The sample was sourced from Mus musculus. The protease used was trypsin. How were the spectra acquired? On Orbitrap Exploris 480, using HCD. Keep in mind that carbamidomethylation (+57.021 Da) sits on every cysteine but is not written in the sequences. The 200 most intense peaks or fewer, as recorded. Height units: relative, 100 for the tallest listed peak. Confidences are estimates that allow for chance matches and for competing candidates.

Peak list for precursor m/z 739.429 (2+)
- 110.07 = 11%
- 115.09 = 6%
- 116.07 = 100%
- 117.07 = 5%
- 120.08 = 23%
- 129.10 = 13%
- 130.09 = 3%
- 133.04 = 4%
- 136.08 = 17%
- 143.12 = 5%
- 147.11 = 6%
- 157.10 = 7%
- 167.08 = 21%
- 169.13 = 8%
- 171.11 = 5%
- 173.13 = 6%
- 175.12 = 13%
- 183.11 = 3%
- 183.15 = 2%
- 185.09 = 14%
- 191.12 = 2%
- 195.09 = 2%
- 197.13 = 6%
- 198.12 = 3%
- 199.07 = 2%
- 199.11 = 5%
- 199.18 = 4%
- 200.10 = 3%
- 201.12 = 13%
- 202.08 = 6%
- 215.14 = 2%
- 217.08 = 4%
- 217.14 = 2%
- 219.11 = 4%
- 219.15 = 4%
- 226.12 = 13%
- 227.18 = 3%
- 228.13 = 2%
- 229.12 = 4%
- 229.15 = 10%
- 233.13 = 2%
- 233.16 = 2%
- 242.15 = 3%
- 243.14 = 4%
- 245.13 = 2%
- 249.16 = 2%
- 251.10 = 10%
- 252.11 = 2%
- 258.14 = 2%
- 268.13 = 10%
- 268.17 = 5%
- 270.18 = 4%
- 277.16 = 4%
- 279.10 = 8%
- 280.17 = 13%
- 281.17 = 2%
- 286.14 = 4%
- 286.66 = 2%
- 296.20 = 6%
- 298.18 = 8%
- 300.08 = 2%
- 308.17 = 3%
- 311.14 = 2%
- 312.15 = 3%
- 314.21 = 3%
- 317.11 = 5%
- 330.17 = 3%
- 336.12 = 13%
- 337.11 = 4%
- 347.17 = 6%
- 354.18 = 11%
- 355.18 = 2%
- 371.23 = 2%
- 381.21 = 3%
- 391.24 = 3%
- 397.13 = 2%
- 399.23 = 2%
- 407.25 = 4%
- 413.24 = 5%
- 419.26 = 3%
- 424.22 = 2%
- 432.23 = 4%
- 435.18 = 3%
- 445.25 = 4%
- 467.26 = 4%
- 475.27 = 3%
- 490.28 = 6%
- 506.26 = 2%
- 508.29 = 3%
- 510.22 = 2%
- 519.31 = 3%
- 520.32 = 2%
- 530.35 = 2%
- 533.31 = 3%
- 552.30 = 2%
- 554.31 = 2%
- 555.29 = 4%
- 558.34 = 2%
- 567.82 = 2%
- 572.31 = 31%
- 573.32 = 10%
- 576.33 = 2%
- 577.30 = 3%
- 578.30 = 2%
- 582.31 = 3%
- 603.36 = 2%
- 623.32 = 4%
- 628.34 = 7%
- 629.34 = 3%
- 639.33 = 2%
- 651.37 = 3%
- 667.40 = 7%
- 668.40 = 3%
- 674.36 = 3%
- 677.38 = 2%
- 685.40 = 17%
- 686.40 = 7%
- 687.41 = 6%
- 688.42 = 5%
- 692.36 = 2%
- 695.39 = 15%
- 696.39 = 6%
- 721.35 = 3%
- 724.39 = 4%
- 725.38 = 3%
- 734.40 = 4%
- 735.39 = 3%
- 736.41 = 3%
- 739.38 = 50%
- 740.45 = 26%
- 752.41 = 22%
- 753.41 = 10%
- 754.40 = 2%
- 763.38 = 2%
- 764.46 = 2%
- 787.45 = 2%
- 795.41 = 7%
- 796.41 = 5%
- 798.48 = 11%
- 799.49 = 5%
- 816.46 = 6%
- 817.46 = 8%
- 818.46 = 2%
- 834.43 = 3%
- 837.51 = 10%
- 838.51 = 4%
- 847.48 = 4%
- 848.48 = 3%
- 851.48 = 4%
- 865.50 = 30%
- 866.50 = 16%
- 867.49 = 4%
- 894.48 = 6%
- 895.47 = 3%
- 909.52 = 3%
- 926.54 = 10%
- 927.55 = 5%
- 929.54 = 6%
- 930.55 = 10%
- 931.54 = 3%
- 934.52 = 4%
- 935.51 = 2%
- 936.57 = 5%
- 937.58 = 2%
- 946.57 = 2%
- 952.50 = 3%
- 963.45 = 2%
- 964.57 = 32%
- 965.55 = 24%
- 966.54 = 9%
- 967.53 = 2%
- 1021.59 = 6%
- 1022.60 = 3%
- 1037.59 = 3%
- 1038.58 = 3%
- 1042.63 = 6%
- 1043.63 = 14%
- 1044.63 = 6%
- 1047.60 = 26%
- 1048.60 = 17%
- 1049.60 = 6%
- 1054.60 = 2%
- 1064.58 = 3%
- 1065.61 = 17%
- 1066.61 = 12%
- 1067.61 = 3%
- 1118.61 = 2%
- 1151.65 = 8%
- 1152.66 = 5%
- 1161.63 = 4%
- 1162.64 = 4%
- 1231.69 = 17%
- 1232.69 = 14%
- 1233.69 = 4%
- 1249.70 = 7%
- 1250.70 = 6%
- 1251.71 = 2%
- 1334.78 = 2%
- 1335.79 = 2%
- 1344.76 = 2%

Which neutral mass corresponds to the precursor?
It is 1476.843 Da, since (m/z − 1.00728) × 2 gives that value.

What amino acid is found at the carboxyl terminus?
Proline [P].

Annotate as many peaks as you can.
y1 at 116.07; b9 at 964.57; b8 at 865.50; b10-H2O at 1047.60; b7 at 752.41; b10 at 1065.61; b12-H2O at 1231.69; b10-H2O isotope at 1048.60; b8 isotope at 866.50; b6 at 695.39; b12-H2O isotope at 1232.69; b2 at 201.12; b10 isotope at 1066.61; Imm-H at 110.07; b7 isotope at 753.41; a8 at 837.51; TPS-H2O internal at 268.13; y2 at 229.15; y3-H2O at 298.18; b12 at 1249.70; a6 at 667.40; b12 isotope at 1250.70; b6 isotope at 696.39; a2 at 173.13; b10-H2O 2nd isotope at 1049.60; b3-H2O at 296.20; y4 at 413.24; y1 isotope at 117.07; a9 at 936.57; b7-H2O at 734.40; b12-H2O 2nd isotope at 1233.69; a8 isotope at 838.51; b4 at 445.25; TPS internal at 286.14; GLV internal at 270.18; a6 isotope at 668.40; b2-H2O at 183.11; b3 at 314.21; b10++ at 533.31; b13-H2O at 1344.76; b5 at 558.34; a9 isotope at 937.58; b6-H2O at 677.38; b12 2nd isotope at 1251.71

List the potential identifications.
{"LSLMLHGLVTPSLP": "99%"}
Apparently also in the isolation window: SNDPVAVAFADMLK, charge 2, m/z 739.37; its peaks: y1 at 147.11; b2 at 202.08; b3 at 317.11; y4 at 506.26; y5 at 577.30; y7 at 795.41; y8 at 894.48; y10 at 1064.58; y11 at 1161.63